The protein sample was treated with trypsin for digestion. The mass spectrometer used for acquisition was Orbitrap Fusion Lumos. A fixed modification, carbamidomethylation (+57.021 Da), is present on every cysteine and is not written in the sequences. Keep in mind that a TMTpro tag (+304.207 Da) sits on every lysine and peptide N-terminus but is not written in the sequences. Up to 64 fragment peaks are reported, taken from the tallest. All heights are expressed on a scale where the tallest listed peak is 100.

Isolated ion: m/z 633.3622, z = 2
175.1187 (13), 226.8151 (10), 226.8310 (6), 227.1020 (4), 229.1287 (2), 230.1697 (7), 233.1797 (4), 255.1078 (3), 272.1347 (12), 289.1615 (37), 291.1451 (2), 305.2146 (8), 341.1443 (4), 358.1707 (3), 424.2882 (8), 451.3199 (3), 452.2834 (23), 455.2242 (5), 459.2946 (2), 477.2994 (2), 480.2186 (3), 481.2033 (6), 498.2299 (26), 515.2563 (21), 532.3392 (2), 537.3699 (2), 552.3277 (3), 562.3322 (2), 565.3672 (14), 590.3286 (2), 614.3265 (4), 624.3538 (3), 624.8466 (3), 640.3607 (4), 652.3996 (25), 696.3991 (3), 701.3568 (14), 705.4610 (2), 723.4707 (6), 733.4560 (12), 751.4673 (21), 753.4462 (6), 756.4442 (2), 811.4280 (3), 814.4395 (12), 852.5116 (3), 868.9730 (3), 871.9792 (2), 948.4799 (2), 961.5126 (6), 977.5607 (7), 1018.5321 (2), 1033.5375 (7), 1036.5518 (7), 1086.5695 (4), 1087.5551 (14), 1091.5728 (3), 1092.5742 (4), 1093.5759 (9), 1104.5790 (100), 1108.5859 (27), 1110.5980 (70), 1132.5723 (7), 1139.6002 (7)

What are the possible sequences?
FISVPENR
Reliability: 0.99

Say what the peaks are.
m/z 289.16: y2
m/z 498.23: y4-NH3
m/z 652.40: b3
m/z 452.28: b1
m/z 515.26: y4
m/z 751.47: b4
m/z 565.37: b2
m/z 701.36: y6
m/z 175.12: y1
m/z 814.44: y7
m/z 272.13: y2-NH3
m/z 733.46: b4-H2O
m/z 305.21: cleaved tag
m/z 424.29: a1
m/z 977.56: b6
m/z 723.47: a4
m/z 614.33: y5
m/z 341.14: int(PEN)
m/z 227.10: int(PE)
m/z 624.85: precursor-NH3 2+
m/z 624.35: precursor-H2O 2+
m/z 537.37: a2

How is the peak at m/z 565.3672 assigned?
m/z 565.3672 = b2; the first 2 residues (FI), charge 1+.

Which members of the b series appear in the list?
b1, b2, b3, b4 and b6.